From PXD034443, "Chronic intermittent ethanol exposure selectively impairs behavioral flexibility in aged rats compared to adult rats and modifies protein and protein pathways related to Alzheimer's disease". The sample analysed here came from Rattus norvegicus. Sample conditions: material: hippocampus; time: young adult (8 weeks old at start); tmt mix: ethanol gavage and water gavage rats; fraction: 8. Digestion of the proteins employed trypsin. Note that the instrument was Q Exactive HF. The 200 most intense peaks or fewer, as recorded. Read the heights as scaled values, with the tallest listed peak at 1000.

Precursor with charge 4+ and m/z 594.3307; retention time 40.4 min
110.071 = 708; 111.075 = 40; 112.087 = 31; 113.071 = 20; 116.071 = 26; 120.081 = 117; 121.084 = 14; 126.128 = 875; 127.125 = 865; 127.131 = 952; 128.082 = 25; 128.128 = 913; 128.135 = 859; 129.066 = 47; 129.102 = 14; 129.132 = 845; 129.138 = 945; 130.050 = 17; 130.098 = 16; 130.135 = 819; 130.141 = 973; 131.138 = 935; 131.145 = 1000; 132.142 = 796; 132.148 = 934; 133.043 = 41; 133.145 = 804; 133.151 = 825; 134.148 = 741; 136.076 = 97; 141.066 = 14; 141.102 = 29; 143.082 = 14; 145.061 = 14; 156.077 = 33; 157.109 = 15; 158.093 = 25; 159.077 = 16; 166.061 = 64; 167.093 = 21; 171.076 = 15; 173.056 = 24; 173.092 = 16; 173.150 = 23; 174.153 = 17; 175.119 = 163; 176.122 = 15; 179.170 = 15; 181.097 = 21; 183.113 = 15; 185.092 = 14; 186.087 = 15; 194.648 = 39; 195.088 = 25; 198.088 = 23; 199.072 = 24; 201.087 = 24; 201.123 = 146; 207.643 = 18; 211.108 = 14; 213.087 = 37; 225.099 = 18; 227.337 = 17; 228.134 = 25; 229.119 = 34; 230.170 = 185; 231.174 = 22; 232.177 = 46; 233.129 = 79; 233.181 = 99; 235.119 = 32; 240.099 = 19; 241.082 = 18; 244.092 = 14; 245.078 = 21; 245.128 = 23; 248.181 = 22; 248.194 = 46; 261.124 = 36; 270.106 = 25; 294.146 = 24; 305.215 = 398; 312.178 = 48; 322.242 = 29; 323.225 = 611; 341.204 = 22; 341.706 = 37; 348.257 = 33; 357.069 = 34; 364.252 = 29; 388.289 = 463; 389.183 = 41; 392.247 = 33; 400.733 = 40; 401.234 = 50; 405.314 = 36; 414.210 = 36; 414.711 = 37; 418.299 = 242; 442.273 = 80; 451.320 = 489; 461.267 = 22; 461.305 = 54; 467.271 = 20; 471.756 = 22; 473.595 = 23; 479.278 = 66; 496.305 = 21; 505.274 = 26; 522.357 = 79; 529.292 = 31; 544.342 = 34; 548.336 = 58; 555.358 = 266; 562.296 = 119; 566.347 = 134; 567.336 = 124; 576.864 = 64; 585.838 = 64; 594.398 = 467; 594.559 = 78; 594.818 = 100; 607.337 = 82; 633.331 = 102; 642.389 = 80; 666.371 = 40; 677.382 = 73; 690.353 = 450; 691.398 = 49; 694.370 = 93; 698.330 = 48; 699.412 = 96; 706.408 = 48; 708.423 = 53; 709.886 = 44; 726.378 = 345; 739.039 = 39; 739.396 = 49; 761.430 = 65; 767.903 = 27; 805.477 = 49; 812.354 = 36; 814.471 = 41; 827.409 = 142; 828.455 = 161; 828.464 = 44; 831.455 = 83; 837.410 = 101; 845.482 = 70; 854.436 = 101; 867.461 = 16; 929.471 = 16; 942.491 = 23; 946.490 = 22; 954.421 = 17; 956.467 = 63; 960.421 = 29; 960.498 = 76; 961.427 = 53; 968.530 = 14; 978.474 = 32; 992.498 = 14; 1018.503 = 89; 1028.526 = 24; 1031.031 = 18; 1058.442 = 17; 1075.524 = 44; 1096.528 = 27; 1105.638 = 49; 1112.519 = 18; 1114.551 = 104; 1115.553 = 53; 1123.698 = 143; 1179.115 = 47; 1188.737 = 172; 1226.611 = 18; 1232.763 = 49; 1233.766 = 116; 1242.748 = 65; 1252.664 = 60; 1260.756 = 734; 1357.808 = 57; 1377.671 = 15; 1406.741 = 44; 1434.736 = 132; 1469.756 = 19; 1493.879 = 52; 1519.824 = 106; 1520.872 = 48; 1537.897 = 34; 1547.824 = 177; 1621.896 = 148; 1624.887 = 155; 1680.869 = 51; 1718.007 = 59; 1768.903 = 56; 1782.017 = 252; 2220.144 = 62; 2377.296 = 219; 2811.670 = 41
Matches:
#1 [TMTpro]-LHSGEK[TMTpro]PYQC[Carbamidomethyl]DK[TMTpro] (99%)
PTMs: a TMTpro tag on the N-terminus, a TMTpro tag on K6, carbamidomethylation on C10 and a TMTpro tag on K12; Monoisotopic mass: 2373.2933 Da; Intensity explained: 66%; Backbone bonds with an ion: 11 of 11; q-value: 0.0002; Measured neutral mass: 2373.294 Da
Fragment ions:
ion	m/z
tag reporter	131.145
tag reporter	130.141
tag reporter	127.131
tag reporter	129.138
tag reporter	131.138
tag reporter	132.148
tag reporter	128.128
tag reporter	126.128
tag reporter	127.125
tag reporter	128.135
tag reporter	129.132
tag reporter	133.151
tag reporter	130.135
tag reporter	133.145
tag reporter	132.142
tag reporter	134.148
b6	1260.756
H immonium	110.071
y1	451.320
cleaved tag	305.215
y3	726.378
b2	555.358
b1	418.299
b5	828.455
y2	566.347
y6	1114.551
y4-17	837.410
y4	854.436
Y immonium	136.076
b4	699.412
b3	642.389
b6-18	1242.748
y2-18	548.336
b7	1357.808
y6 isotope	1115.553
a6	1232.763
int(SGEK[TMTpro])	706.408
b8	1520.872
int(PYQ)	389.183
C(cam) immonium	133.043
H immonium isotope	111.075
b4-18^2	341.204